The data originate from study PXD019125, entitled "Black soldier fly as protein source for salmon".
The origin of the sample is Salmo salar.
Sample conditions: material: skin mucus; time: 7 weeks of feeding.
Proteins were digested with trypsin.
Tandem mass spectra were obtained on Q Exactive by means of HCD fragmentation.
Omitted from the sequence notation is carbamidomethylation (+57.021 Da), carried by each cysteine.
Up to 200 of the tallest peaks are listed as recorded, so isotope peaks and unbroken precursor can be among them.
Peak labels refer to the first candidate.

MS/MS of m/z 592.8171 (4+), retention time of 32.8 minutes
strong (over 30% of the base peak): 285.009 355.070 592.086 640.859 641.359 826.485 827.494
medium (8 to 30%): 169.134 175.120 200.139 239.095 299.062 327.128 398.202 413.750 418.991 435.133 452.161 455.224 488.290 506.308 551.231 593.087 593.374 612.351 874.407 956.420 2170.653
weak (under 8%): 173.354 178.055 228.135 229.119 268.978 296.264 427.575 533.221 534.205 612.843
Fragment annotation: y1 (175.120) | y7 (826.485) | y7^2 (413.750) | y9^2 (506.308) | y11^2 (612.351) | y12^2 (640.859) | y12^3 (427.575) | b3 (452.161) | b4 (551.231) | b3-NH3 (435.133) | b4-H2O (533.221) | b4-NH3 (534.205) | b7-H2O (874.407) | internal-LD (229.119) | internal-GPDG (327.128) | internal-PDGK (398.202) | y12^2+i (641.359) | y7+i (827.494)
Possible identities: {"QYCVILDPVGPDGKPQLGQKR": 0.90}
Elemental formula: C104H170N30O31S
Monoisotopic mass: 2367.2369 Da
Share of listed intensity explained: 46%
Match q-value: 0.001
Measured neutral mass: 2367.239 Da
Order not shown by the fragments: Q1-C3, I5-V9, P11-D12, G13-K14, P15-K20